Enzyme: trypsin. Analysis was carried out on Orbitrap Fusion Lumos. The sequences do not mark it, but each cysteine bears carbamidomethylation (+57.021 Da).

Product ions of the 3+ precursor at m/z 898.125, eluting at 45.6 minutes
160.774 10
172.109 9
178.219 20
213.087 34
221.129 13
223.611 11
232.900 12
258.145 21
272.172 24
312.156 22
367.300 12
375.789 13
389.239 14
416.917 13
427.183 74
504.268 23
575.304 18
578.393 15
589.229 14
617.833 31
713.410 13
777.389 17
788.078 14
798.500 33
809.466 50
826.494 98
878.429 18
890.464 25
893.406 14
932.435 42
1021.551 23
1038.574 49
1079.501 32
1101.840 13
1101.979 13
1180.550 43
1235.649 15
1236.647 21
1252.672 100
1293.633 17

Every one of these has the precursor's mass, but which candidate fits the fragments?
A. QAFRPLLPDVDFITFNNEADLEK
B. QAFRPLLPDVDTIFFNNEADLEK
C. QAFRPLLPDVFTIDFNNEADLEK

Answer: A (QAFRPLLPDVDFITFNNEADLEK).

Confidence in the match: 99%
Explained peaks: 389.239 y3+, 504.268 y4+, 575.304 y5+, 932.435 y8+, 1079.501 y9+, 1180.550 y10+, 1293.633 y11+, 713.410 b6+, 826.494 b7+, 1038.574 b9+, 1252.672 b11+, 258.145 y2-H2O+, 809.466 b7-NH3+, 1021.551 b9-NH3+, 1235.649 b11-NH3+, 617.833 b11-H2O++, 172.109 a2+, 798.500 a7+, 213.087 internal PD, 312.156 internal PDV, 427.183 internal PDVD, 1236.647 b11-NH3+ isotope